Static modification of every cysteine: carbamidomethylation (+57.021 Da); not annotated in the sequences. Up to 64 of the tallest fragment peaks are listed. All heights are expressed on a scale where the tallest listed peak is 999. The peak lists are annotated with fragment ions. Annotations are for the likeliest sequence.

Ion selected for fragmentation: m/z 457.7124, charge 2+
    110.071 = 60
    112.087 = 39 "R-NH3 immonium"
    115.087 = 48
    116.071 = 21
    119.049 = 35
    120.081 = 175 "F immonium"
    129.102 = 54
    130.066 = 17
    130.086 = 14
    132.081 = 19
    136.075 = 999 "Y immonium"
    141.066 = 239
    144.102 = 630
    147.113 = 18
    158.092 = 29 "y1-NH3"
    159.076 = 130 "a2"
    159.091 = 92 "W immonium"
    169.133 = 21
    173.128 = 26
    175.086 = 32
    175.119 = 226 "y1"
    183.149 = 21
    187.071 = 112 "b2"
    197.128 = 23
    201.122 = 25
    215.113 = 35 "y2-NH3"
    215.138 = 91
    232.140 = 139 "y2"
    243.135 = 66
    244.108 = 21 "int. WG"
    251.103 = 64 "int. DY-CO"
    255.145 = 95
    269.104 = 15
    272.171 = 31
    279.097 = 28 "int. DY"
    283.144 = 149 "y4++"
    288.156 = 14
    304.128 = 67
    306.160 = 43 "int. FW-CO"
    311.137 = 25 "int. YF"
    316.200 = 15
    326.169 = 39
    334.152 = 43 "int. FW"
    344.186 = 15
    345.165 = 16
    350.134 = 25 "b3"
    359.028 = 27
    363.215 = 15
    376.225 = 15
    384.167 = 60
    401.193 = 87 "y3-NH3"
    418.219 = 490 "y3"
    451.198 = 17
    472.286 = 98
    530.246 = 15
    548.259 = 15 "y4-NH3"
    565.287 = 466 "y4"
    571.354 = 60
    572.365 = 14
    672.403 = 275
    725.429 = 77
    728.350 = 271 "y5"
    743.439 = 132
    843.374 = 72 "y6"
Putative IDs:
1. ADYFWGR: 0.99
PTMs: none | Intensity explained: 59% | Backbone bonds with an ion: 6 of 6 | Precursor neutral mass: 913.410 Da | Residues whose order the peaks leave open: none

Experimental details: Enzyme used for proteolysis: trypsin. How were the spectra acquired? On Q Exactive, using HCD.